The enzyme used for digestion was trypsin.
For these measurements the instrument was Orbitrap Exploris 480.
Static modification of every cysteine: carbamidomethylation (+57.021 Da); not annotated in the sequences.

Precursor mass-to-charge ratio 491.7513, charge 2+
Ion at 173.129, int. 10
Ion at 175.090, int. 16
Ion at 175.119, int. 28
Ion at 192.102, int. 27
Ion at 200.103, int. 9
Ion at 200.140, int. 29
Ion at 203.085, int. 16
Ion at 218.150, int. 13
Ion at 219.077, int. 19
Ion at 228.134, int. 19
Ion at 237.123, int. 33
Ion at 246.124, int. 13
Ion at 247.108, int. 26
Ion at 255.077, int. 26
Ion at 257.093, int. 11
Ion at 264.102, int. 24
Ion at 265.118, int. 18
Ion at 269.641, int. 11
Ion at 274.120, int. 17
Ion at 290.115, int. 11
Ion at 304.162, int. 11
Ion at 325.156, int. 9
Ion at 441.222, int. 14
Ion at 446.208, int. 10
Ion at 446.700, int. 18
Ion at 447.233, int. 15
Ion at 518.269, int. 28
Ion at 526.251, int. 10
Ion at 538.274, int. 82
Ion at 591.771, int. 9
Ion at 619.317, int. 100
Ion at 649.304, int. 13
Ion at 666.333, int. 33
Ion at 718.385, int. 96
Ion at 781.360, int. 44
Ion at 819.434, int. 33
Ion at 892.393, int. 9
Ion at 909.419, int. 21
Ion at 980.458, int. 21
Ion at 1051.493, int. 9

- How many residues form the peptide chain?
  9 residues long.

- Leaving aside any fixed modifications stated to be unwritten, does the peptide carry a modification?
  No.

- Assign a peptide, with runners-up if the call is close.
  YTVTANASR
Chance of being right: 99%

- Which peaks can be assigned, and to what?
  - y1, 175.12
- y4, 447.23
- y5, 518.27
- y6, 619.32
- y7, 718.39
- y8, 819.43
- b2, 265.12
- b2-H2O, 247.11
- a2, 237.12

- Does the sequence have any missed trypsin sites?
  The peptide contains none.

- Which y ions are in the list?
  y1, y4, y5, y6, y7 and y8.